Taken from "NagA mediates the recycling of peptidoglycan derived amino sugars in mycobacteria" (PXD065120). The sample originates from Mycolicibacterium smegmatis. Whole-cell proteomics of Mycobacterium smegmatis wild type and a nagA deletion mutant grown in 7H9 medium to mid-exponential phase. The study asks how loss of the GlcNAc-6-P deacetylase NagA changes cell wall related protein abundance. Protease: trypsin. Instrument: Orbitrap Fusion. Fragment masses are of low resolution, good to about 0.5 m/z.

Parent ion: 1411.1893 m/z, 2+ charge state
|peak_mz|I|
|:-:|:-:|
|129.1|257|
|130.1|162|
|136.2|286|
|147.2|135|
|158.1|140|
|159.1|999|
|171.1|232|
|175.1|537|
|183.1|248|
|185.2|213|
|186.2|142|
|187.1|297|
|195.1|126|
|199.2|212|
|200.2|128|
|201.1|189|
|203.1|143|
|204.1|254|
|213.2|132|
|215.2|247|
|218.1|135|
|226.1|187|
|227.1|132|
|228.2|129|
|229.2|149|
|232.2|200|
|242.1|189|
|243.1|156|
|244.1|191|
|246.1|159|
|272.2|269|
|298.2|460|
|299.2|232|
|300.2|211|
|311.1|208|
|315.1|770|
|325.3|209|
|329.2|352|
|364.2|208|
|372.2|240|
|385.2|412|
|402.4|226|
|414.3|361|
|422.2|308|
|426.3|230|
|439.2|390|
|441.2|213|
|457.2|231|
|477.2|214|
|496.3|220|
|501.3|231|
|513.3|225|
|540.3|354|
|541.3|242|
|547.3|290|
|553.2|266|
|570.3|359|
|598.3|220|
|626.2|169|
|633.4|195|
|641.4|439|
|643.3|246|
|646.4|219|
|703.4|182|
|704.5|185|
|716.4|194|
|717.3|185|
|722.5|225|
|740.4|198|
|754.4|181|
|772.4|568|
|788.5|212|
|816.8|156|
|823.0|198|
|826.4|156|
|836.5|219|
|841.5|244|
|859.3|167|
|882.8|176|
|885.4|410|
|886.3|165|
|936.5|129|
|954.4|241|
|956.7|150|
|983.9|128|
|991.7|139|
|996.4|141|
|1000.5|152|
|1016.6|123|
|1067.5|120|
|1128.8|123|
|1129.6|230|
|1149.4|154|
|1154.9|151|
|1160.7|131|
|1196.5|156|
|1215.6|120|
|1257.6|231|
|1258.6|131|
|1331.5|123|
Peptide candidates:
* VVWQGSTTISGATLYQEDIMTTYTR [0.99]
Monoisotopic mass: 2820.3640 Da
Error: +0.0 ppm
Intensity explained: 34%
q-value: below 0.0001
Species: Mycolicibacterium smegmatis
Residues whose order the peaks leave open: S6-T8, I9-Y15, Y23-T24
Peaks accounted for: 175.1 -> y1 +R, 439.2 -> y3 +YT, 540.3 -> y4 +T, 641.4 -> y5 +T, 772.4 -> y6 +M, 885.4 -> y7 +I, 1000.5 -> y8 +D, 1129.6 -> y9 +E, 1257.6 -> y10 +Q, 199.2 -> b2 +VV, 385.2 -> b3 +W, 513.3 -> b4 +Q, 570.3 -> b5 +G, 859.3 -> b8 +STT, 158.1 -> y1-17, 422.2 -> y3-17, 496.3 -> b4-17, 553.2 -> b5-17, 740.4 -> b7-18, 841.5 -> b8-18, 171.1 -> a2, 136.2 -> imm. Y, 159.1 -> imm. W, 886.3 -> y7 13C, 1258.6 -> y10 13C